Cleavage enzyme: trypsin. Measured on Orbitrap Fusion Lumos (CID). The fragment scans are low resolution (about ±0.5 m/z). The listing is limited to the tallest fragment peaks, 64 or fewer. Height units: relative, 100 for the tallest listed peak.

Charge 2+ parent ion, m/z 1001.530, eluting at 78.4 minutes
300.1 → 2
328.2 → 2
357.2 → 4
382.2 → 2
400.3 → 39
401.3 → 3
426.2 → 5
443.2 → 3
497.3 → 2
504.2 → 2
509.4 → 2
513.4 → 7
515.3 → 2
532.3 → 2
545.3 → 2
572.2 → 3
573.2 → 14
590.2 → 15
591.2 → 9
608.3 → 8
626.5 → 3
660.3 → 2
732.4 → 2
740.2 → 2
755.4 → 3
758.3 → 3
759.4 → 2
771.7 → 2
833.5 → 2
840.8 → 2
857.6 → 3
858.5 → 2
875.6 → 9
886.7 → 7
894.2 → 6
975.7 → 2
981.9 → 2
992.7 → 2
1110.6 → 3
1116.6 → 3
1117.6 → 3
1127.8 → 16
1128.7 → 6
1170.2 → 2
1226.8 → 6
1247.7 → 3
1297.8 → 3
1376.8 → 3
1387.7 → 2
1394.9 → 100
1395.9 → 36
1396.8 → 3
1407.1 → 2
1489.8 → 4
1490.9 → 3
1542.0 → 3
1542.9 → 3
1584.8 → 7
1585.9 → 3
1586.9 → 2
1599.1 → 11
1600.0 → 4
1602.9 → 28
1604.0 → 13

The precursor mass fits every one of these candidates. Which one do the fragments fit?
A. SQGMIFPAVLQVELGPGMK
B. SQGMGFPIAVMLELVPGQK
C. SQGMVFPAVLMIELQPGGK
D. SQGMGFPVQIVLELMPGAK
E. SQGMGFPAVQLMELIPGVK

Result: E, SQGMGFPAVQLMELIPGVK. Count of matched b and y ions: 3 for A, 7 for B, 2 for C, 8 for D and 20 for E.

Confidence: 0.99
Peak assignments: 1394.9 (y13), 400.3 (y4), 1395.9 (y13 isotope), 1602.9 (b15), 1127.8 (y10), 590.2 (b6-H2O), 1604.0 (b15 isotope), 1599.1 (y15), 875.6 (b9), 608.3 (b6), 513.4 (y5), 1584.8 (b15-H2O), 886.7 (y8), 894.2 (y17^2), 1226.8 (y11), 1128.7 (y10 isotope), 1600.0 (y15 isotope), 1489.8 (b14), 857.6 (b9-H2O), 758.3 (b8-H2O), 1110.6 (y10-NH3), 1542.0 (y14), 401.3 (y4 isotope), 1116.6 (b11), 626.5 (y6), 1297.8 (y12), 443.2 (b5-H2O), 1542.9 (y14 isotope), 1490.9 (b14 isotope), 1247.7 (b12), 1117.6 (b11 isotope)